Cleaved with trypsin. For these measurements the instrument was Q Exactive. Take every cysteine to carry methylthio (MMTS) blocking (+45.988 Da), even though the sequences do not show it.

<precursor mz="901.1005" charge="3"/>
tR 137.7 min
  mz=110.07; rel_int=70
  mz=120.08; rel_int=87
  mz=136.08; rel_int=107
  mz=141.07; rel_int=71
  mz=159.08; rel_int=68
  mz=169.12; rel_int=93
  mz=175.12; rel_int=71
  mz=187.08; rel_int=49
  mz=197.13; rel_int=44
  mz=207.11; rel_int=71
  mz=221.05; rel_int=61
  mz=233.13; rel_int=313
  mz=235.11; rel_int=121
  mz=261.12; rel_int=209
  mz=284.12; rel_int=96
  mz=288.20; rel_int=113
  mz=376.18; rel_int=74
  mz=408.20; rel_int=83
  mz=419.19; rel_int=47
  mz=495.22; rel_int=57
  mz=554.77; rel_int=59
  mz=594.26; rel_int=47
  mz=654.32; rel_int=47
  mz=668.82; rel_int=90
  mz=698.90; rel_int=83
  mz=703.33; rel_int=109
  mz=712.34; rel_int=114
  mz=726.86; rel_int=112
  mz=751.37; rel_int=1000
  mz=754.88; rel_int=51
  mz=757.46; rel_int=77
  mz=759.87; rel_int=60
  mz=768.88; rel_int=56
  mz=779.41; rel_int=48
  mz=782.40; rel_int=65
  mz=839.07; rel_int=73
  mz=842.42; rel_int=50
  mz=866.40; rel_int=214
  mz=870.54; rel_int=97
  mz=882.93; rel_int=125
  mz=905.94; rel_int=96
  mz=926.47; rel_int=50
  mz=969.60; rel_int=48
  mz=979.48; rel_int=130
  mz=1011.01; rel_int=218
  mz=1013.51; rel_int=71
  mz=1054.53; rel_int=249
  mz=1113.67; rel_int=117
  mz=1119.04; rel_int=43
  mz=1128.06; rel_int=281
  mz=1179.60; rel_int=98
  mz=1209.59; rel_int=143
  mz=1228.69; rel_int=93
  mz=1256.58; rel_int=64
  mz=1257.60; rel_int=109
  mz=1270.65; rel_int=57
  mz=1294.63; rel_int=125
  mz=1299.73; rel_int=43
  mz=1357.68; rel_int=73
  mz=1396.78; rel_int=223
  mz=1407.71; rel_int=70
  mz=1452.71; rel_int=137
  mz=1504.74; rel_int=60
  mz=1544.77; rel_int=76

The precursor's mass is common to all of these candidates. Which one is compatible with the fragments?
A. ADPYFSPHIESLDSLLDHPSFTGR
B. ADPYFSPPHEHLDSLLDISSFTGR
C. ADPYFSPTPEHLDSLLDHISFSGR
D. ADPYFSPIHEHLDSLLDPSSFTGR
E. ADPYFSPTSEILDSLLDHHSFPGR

D, namely ADPYFSPIHEHLDSLLDPSSFTGR. How many b and y ions match? 8 for A, 8 for B, 7 for C, 16 for D and 7 for E.

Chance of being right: 0.99
Fragment assignments: [(110.07, "imm H"), (120.08, "imm F"), (136.08, "imm Y"), (175.12, "y1"), (207.11, "internal FS-CO"), (233.13, "internal PY-CO"), (235.11, "internal FS"), (261.12, "internal PY"), (284.12, "b3"), (408.20, "internal PYF"), (419.19, "internal PSSF"), (495.22, "internal PYFS"), (594.26, "b5"), (654.32, "y6"), (751.37, "y7"), (866.40, "y8"), (905.94, "y16(2+)"), (979.48, "y9"), (1011.01, "y18(2+)"), (1054.53, "y19(2+)"), (1119.04, "y20-H2O(2+)"), (1128.06, "y20(2+)"), (1179.60, "y11"), (1209.59, "y21(2+)"), (1294.63, "y12"), (1407.71, "y13"), (1544.77, "y14")]
Likely co-fragmented peptide: ACANPADGSVILLENLR (2+, m/z 901.45): y2 288.20, y6 757.46, y7 870.54, y8 969.60, y10 1113.67, y11 1228.69, y12 1299.73, y13 1396.78